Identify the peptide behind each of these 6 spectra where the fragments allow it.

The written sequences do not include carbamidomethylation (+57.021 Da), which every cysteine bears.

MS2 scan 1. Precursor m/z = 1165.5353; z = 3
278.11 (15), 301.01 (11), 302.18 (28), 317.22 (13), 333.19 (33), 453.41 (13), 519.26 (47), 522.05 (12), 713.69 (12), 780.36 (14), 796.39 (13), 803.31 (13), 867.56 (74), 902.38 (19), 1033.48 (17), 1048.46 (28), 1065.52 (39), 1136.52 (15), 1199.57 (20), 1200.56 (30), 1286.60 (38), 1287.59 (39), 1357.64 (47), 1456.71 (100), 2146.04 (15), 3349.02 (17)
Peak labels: 278.11 b2; 333.19 y2; 519.26 y4; 1048.46 b9-NH3; 1065.52 b9; 1136.52 b10; 1199.57 y9; 1286.60 y10; 1357.64 y11; 1456.71 y12
Candidates:
  YNLN(+0.98)FQNAVAACQEQDAVVASFEQLYGEWK picked at isotope +1 | 0.35
  YNLNFQN(+0.98)AVAACQEQ(+0.98)DAVVASFEQLYGEWK | 0.15
  YNLNFQN(+0.98)AVAACQ(+0.98)EQDAVVASFEQLYGEWK | 0.15

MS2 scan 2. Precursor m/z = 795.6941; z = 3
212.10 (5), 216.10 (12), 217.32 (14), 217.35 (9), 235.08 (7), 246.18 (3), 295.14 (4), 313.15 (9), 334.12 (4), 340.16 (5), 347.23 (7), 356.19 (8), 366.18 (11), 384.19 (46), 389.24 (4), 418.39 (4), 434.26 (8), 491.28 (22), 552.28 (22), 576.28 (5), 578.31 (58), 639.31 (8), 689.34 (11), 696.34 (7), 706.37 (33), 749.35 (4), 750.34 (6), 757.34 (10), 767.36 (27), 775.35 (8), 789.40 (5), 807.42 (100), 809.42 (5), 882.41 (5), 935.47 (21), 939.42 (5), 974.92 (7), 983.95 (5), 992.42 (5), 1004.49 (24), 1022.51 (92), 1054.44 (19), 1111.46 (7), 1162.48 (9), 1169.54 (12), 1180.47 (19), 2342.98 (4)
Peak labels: 216.10 internal SGA; 576.28 y12(2+); 757.34 b6-H2O; 775.35 b6; 789.40 y9-H2O; 807.42 y9; 1004.49 y11-H2O; 1022.51 y11; 1162.48 b9
Candidates:
  RM(+15.99)VNEEEEEAENTIGSGATSSK picked at isotope +1 | 0.40

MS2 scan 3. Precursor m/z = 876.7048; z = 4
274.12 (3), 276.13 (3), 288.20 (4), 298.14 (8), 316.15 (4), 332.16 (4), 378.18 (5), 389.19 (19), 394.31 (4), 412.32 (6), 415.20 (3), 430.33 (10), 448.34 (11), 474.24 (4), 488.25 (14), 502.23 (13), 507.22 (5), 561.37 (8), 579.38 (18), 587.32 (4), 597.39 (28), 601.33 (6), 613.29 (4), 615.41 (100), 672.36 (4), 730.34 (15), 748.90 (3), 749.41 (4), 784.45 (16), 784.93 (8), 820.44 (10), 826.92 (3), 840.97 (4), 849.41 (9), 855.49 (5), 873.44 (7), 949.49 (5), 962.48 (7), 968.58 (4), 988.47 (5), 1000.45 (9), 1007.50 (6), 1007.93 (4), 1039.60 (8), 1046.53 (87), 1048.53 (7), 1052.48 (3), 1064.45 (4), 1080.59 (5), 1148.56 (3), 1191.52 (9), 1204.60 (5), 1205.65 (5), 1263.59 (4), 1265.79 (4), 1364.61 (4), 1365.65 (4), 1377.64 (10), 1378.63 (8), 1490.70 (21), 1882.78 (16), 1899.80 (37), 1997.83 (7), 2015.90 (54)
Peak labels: 288.20 y2; 820.44 y7; 840.97 b15(2+); 949.49 y8; 1046.53 y9; 1080.59 b10; 1204.60 y11; 1364.61 y12
Candidates:
  ALPEALEISRPLVYQALFQCGTPECTSAILR | 0.90
Error: -1.5 ppm
Backbone bonds with an ion: 8 of 30
Organism: Danio rerio
Cleavage: one end was not made by the enzyme
Residues whose order the peaks leave open: A1-R10, P11-Q15, A16-Q19, G21-T22, C25-I29, L30-R31

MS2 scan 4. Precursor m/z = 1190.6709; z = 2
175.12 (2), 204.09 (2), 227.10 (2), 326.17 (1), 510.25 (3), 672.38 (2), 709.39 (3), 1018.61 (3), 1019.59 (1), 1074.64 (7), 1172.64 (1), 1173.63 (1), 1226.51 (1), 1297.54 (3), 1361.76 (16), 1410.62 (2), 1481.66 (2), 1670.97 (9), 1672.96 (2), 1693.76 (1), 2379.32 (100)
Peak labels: 175.12 y1; 326.17 internal PID; 510.25 internal PSPID; 672.38 y6; 709.39 b7; 1018.61 b10; 1361.76 y13; 1670.97 y16
Candidates:
  AKPSPIDPVIPPVPLGEPPVGFR picked at isotope +1 | 0.60

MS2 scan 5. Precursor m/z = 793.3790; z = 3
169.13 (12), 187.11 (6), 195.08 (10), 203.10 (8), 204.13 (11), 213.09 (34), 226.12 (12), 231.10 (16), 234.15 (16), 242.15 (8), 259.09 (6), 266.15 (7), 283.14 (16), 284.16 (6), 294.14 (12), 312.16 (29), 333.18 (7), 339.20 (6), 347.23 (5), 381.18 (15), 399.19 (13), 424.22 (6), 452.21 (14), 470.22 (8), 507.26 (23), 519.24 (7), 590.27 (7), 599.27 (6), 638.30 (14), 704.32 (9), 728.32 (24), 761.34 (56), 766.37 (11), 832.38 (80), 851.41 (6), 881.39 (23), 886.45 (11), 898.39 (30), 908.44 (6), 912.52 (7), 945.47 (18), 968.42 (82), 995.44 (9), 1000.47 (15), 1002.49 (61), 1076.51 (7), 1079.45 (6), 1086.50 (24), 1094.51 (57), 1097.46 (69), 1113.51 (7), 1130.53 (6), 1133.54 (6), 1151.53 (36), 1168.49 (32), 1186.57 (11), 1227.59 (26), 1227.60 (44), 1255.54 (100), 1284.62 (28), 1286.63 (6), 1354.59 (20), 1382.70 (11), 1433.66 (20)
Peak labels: 187.11 y2-NH3; 204.13 y2; 226.12 internal PQ; 231.10 internal EE-CO; 242.15 internal P(+15.99)K; 259.09 internal EE; 283.14 internal GPQ; 333.18 y3; 381.18 y8(2+); 424.22 internal P(+15.99)GPVG; 519.24 y5; 590.27 y6; 599.27 b7; 704.32 y7; 728.32 b8; 761.34 y8; 832.38 y9; 898.39 b10; 945.47 y10; 995.44 b11; 1002.49 y11; 1076.51 b12-H2O; 1094.51 b12; 1113.51 y12-NH3; 1130.53 y12; 1133.54 b13-H2O; 1151.53 b13; 1227.60 y13; 1284.62 y14; 1433.66 b16
Candidates:
  GDAGP(+15.99)KGEP(+15.99)GPVGPQGLAGNAGEEGK | 0.65

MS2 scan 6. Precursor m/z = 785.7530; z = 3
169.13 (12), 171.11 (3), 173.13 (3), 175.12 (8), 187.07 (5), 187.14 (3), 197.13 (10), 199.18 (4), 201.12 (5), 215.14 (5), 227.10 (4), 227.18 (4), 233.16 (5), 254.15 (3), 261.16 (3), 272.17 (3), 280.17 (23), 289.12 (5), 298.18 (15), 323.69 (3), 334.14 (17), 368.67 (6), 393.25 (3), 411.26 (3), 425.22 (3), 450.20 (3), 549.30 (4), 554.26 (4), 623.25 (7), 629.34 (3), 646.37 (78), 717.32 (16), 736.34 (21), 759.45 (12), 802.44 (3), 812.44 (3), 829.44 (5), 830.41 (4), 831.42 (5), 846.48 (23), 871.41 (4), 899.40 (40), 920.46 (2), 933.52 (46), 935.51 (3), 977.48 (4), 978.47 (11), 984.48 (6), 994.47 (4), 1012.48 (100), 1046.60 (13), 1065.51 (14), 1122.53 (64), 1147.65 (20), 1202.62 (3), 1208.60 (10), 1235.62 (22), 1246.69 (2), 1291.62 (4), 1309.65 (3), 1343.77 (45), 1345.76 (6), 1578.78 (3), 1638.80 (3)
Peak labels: 169.13 internal PV-CO; 173.13 internal VT-CO; 175.12 y1; 187.14 internal TL-CO; 197.13 internal PV; 201.12 internal VT; 215.14 internal TL; 280.17 internal PVT-H2O; 298.18 internal PVT; 323.69 y5(2+); 368.67 b7(2+); 411.26 internal IPVT; 450.20 b8(2+); 623.25 b6; 629.34 y5-NH3; 646.37 y5; 736.34 b7; 759.45 y6; 846.48 y7; 899.40 b8; 933.52 y8; 984.48 a9; 994.47 b9-H2O; 1012.48 b9; 1046.60 y9; 1147.65 y10; 1208.60 b11; 1309.65 b12; 1343.77 y12; 1578.78 b15-H2O
Candidates:
  HN(+0.98)GAQNLYIPVTLSSIPVFQR | 0.80
  HNGAQN(+0.98)LYIPVTLSSIPVFQR | 0.10
  HNGAQ(+0.98)NLYIPVTLSSIPVFQR | 0.05
Organism: Danio rerio

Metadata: This sample is of Danio rerio origin. Proteins were subjected to digestion with trypsin. Measurements were performed with Q Exactive HF as the instrument. Where isotope peaks gave a fragment's charge, it was converted to its singly charged m/z.